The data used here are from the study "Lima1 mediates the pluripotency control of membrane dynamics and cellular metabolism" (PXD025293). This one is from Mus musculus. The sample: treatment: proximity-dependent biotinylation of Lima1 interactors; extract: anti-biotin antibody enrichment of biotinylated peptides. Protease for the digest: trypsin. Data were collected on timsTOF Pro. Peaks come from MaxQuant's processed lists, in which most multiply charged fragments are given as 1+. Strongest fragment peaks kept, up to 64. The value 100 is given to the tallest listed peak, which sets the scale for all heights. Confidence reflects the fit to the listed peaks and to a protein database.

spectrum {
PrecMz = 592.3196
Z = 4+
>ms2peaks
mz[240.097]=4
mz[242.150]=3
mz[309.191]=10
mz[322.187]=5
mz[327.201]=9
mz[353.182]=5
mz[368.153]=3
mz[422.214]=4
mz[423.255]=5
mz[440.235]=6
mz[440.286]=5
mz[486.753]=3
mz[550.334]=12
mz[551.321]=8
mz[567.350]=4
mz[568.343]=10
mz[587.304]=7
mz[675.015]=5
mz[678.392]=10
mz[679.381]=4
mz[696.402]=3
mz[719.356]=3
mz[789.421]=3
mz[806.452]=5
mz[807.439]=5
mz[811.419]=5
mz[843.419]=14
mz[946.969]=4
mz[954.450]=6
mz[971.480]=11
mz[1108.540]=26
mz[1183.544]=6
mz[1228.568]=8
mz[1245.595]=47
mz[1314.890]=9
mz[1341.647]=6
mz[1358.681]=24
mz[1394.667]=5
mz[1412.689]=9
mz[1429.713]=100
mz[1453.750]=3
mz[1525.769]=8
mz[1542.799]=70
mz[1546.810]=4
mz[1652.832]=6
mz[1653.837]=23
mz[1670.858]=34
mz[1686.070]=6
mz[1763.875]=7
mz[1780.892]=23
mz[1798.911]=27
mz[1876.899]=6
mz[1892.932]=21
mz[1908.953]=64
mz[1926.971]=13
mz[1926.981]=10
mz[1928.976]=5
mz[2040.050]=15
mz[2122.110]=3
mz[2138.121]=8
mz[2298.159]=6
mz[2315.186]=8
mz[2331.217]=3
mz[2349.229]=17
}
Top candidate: QVVIQQQIAIHHQQQFQHR, probability 99%
Modified residues: none
Theoretical neutral mass: 2365.2516 Da
Mass error: -1.0 ppm
Bonds covered: 13 of 18
Protein: Polyhomeotic-like protein 1 (Phc1, Q64028)
Taxon: Mus musculus
Neutral mass: 2365.249 Da
Residues whose order the peaks leave open: Q1-V3, Q17-R19
Ion assignments:
internal IQ 242.150
b3-H2O 309.191
internal AIH 322.187
b3 327.201
y6 2+ 422.214
b4-NH3 423.255
y3 440.235
b4 440.286
b5-H2O 550.334
b5-NH3 551.321
b5 568.343
y4 587.304
b6-H2O 678.392
b6-NH3 679.381
b6 696.402
parent 3+ 789.421
b7-H2O 806.452
b7-NH3 807.439
y6 843.419
y7-NH3 954.450
y7 971.480
y8 1108.540
y9-NH3 1228.568
y9 1245.595
y10-NH3 1341.647
y10 1358.681
y11-NH3 1412.689
y11 1429.713
y12-NH3 1525.769
y12 1542.799
y13-NH3 1653.837
y13 1670.858
y14 1798.911
y15 1926.981
y16 2040.050
y17-NH3 2122.110